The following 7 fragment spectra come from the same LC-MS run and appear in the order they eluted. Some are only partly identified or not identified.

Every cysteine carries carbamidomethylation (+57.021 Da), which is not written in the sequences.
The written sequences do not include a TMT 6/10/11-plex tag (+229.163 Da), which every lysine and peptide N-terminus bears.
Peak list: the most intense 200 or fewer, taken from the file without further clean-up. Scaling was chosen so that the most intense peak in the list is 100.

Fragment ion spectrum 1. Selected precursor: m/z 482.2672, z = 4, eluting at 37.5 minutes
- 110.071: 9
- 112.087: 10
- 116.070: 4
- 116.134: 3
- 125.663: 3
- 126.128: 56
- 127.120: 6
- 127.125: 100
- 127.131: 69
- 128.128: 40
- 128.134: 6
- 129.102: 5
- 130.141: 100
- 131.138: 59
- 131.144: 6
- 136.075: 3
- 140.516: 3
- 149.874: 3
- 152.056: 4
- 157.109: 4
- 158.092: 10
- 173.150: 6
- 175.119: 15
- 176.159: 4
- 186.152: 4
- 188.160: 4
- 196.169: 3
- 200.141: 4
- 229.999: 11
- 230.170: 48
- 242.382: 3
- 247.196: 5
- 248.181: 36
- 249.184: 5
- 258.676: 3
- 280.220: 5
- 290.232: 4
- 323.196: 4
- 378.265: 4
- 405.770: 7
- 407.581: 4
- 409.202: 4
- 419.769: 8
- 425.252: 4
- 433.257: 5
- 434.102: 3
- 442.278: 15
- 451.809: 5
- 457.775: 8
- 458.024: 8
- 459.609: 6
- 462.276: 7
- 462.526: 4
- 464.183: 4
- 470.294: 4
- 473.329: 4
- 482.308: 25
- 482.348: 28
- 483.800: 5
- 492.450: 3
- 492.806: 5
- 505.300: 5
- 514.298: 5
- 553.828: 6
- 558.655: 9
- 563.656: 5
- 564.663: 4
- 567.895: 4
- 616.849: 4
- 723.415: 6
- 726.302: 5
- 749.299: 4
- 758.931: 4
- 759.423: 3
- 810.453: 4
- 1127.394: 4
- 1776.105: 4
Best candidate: unassigned

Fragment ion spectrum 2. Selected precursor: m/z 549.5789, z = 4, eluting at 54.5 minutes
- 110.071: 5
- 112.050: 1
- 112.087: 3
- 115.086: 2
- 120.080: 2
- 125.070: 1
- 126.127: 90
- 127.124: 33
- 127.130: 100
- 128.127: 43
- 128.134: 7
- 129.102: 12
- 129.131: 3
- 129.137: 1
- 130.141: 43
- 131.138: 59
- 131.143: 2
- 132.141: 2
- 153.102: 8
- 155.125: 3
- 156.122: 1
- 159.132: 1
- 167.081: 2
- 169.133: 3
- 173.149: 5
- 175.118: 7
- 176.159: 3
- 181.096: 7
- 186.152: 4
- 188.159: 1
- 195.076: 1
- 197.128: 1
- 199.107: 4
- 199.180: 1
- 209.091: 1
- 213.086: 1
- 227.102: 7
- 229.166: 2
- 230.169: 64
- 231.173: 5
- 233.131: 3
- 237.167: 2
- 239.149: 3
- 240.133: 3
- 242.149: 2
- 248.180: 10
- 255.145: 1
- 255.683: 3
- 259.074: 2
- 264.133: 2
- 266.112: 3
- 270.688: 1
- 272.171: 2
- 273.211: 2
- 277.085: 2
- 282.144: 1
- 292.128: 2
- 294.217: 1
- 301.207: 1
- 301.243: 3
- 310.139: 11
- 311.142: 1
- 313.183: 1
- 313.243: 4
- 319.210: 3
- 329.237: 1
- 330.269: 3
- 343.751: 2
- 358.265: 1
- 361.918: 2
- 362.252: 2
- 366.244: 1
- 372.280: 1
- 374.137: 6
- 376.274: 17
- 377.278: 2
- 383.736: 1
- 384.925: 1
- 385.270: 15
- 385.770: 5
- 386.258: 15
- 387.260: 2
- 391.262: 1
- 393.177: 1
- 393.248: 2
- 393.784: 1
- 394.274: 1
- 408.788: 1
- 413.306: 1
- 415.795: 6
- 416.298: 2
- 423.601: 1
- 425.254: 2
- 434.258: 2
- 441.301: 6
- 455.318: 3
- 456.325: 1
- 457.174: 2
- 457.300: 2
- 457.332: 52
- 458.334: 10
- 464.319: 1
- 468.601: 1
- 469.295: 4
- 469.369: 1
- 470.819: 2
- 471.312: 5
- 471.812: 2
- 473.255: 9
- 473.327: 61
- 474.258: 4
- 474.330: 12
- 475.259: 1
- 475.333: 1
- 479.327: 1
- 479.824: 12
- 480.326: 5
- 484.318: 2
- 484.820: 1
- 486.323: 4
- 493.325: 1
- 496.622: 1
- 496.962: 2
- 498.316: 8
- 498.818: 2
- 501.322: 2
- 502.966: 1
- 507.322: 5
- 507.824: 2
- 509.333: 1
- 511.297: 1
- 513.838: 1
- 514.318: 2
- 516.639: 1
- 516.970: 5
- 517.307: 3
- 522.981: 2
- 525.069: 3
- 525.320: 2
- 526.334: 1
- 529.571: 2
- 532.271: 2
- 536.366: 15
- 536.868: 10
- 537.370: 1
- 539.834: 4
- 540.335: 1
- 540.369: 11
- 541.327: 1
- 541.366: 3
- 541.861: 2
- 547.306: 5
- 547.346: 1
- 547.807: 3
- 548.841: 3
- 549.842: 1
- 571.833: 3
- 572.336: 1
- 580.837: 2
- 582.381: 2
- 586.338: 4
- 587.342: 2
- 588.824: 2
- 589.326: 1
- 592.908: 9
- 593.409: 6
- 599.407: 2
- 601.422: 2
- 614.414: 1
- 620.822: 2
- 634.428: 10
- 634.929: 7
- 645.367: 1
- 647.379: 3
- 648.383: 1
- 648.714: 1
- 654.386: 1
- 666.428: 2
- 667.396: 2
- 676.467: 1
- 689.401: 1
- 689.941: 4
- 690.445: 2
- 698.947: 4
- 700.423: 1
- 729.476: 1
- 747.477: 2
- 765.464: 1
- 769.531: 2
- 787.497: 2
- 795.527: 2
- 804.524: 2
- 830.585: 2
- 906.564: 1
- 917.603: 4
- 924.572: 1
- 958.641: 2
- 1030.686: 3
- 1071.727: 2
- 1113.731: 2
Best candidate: S[Phospho]KS[Phospho]KSKPK 20%; or S[Phospho]KSKS[Phospho]KPK 10%; or SKS[Phospho]KS[Phospho]KPK 5%
Localization is not certain.
Matched peaks for the first candidate: 127.13 (tag reporter), 126.13 (tag reporter), 230.17 (tag ion), 473.33 (y2), 131.14 (tag reporter), 130.14 (tag reporter), 128.13 (tag reporter), 127.12 (tag reporter), 376.27 (y1), 474.33 (y2 M+1), 128.13 (tag reporter), 415.80 (y3(2+)), 231.17 (tag ion M+1), 129.13 (tag reporter), 455.32 (y2-H2O), 132.14 (tag reporter M+1), 377.28 (y1 M+1), 131.14 (tag reporter), 830.59 (y3), 416.30 (y3(2+) M+1), 237.17 (y2(2+)), 129.14 (tag reporter), 475.33 (y2 M+2), 358.27 (y1-H2O), 456.33 (y2-H2O M+1)

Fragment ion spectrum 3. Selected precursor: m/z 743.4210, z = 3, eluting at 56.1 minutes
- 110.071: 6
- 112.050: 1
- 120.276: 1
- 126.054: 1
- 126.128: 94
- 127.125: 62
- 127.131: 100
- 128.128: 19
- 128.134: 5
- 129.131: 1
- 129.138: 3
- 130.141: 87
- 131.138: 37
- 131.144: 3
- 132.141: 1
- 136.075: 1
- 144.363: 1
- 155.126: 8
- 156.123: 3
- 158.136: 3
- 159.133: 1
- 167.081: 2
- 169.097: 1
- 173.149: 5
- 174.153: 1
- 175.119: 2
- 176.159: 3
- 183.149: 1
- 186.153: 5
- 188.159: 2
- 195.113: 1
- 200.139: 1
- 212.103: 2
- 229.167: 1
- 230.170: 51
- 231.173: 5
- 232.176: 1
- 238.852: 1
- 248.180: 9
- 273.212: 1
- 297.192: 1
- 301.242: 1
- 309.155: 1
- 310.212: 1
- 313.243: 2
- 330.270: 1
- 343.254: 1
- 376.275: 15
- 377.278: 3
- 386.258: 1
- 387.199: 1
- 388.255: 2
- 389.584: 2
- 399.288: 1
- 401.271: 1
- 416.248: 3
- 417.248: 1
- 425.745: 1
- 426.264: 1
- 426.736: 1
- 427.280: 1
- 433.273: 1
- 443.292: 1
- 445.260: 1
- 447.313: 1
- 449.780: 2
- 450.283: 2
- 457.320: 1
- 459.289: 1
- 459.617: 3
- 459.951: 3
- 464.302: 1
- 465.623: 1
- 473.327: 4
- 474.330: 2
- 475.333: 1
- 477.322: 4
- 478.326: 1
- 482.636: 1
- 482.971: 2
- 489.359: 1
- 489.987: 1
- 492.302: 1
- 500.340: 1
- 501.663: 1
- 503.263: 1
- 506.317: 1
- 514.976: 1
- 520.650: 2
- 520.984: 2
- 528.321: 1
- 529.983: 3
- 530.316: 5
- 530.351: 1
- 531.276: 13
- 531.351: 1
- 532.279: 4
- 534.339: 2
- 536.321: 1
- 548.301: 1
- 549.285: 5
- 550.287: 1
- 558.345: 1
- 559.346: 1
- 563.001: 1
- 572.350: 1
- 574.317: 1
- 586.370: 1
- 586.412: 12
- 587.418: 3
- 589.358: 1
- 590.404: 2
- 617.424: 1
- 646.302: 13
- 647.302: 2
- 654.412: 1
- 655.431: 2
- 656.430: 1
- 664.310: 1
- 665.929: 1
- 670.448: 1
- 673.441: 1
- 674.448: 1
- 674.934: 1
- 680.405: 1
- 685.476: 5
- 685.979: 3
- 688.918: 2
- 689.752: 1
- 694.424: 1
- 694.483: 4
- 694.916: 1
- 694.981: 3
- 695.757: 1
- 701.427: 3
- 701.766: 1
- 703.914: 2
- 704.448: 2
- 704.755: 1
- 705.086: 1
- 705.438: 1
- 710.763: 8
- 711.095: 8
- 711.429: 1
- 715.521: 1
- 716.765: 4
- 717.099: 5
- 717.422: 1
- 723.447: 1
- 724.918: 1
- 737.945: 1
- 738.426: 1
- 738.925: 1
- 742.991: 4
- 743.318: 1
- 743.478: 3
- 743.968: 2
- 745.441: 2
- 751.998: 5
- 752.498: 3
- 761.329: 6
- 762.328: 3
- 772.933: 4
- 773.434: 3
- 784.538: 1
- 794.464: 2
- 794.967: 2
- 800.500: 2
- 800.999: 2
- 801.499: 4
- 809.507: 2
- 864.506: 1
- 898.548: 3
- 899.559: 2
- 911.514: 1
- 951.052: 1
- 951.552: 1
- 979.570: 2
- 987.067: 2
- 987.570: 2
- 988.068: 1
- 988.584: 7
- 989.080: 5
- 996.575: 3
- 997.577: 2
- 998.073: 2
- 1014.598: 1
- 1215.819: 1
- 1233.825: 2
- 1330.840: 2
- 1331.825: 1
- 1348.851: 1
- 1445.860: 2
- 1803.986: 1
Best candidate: no peptide assigned

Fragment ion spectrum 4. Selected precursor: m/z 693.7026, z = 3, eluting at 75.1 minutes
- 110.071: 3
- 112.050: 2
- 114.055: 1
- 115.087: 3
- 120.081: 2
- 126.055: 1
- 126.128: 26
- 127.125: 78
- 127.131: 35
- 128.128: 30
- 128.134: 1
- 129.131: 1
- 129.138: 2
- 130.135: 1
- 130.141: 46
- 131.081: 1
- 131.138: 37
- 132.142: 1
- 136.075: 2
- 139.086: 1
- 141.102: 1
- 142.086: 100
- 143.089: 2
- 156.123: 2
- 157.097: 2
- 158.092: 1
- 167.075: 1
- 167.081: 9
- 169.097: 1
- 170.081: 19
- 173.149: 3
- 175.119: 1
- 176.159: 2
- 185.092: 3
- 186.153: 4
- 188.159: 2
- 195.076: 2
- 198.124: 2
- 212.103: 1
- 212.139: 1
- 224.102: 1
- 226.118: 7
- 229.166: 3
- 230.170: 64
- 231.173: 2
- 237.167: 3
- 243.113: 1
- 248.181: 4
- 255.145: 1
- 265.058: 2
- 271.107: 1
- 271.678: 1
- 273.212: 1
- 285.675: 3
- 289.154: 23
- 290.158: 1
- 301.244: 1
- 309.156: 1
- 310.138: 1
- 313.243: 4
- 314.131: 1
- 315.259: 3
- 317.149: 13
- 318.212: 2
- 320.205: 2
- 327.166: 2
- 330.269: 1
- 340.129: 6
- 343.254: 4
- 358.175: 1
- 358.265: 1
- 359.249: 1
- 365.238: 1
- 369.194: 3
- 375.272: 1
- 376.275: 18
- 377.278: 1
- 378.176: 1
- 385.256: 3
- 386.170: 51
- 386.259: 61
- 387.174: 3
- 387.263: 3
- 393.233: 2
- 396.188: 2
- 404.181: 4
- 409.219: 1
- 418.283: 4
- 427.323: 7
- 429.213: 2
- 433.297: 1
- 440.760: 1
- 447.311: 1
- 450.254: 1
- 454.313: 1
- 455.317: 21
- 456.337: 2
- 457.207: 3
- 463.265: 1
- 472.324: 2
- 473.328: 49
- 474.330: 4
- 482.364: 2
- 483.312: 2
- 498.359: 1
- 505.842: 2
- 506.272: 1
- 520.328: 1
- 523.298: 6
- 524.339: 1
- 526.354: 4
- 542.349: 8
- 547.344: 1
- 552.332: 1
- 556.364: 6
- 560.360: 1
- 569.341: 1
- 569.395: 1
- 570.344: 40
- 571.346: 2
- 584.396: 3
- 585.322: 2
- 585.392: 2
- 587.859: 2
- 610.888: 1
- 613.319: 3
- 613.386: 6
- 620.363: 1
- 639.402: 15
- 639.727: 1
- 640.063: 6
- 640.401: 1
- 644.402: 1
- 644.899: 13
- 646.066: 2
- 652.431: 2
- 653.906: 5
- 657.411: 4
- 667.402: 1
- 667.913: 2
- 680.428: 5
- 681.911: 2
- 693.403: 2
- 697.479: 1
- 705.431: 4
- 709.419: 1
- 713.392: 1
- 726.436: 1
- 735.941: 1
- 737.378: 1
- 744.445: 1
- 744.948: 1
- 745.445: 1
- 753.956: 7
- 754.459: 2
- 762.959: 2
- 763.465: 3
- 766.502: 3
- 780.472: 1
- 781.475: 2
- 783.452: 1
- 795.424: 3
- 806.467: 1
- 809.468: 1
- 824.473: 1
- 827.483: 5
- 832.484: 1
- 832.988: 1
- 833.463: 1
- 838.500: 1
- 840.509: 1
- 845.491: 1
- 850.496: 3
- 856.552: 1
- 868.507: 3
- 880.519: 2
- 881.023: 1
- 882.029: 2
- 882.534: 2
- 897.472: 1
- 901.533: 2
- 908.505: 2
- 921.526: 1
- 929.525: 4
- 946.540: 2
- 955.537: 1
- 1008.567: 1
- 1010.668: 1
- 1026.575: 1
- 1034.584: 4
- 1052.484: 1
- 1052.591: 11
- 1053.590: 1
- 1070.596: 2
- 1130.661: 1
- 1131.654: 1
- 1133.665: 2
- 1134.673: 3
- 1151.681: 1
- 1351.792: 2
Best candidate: unknown

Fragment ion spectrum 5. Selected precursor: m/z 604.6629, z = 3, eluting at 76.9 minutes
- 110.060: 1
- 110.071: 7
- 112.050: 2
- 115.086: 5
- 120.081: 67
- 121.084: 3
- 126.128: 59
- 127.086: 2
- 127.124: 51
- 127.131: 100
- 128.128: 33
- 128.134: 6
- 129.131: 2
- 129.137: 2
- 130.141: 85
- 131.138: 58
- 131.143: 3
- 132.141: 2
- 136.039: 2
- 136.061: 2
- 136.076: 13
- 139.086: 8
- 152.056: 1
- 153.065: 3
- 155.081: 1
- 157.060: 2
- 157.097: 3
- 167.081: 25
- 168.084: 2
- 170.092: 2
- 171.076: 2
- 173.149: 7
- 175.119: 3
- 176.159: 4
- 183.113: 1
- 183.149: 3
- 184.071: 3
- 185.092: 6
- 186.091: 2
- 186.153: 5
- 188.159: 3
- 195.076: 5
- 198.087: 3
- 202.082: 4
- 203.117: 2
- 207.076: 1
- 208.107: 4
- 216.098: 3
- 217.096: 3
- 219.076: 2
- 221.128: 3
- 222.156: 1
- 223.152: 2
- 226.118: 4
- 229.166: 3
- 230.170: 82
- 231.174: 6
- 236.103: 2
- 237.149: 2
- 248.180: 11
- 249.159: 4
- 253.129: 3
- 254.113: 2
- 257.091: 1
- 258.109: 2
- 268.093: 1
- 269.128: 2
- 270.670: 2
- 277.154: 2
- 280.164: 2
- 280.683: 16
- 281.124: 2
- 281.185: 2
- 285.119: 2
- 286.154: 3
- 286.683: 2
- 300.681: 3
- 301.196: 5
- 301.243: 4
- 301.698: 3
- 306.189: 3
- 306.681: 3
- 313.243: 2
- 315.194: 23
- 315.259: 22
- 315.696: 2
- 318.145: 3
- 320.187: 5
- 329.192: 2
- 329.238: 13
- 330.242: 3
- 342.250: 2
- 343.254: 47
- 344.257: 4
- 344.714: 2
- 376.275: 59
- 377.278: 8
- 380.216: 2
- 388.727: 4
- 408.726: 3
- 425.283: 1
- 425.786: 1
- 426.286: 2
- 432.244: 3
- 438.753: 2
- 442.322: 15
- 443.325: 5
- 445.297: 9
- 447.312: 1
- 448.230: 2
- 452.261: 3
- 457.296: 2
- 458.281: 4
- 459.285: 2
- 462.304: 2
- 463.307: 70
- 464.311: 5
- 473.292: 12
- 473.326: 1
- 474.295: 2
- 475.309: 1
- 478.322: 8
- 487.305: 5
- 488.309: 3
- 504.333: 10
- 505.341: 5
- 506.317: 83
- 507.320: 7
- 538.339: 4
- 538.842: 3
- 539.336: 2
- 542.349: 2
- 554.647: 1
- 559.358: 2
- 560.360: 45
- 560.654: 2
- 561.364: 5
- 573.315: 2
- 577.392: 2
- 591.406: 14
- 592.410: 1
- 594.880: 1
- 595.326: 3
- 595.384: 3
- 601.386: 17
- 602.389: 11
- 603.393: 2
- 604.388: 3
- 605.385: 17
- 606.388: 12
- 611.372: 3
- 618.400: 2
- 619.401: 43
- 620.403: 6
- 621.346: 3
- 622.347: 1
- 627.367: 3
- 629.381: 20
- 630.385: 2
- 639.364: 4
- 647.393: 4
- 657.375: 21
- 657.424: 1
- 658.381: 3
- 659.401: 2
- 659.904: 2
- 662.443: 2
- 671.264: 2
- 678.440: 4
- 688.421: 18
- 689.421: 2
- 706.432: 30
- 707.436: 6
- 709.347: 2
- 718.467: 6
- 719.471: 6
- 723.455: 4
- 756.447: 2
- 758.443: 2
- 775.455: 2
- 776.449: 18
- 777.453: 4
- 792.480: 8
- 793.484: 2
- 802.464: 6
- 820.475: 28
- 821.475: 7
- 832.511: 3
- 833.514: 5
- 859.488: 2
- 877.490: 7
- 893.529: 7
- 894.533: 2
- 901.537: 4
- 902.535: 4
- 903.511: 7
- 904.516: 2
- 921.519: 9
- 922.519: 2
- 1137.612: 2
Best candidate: no confident match

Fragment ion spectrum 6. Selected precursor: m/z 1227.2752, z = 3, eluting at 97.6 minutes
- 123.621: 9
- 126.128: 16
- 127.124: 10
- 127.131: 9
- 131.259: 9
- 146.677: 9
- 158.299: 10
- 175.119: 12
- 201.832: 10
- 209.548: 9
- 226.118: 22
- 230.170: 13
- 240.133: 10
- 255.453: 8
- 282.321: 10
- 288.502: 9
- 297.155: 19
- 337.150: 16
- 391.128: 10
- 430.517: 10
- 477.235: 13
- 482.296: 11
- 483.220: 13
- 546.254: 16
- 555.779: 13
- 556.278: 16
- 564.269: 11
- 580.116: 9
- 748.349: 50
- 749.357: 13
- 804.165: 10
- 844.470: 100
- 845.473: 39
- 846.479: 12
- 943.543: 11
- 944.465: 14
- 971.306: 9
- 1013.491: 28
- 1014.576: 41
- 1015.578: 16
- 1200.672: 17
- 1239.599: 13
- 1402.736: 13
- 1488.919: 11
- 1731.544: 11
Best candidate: not identified

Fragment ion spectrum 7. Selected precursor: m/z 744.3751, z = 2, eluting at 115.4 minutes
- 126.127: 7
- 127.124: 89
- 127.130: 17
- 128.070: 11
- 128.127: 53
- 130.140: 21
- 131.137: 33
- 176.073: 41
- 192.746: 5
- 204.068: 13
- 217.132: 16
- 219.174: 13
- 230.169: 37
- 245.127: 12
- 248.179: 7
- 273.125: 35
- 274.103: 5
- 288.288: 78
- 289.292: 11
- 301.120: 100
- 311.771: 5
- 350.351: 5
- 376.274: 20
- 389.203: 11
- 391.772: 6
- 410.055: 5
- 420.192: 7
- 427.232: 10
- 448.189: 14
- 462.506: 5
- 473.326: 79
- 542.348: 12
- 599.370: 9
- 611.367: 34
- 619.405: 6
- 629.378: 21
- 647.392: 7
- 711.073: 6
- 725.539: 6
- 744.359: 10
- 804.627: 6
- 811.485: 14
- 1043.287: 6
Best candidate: not identified

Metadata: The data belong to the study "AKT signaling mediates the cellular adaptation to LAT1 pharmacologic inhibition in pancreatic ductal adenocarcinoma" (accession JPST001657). The biological material was derived from Homo sapiens. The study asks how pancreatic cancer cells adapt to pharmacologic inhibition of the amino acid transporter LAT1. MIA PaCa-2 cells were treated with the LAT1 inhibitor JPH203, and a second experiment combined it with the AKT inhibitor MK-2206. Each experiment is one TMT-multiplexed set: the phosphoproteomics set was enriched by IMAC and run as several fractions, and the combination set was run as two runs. Digest: trypsin. Instrument of acquisition: Q Exactive.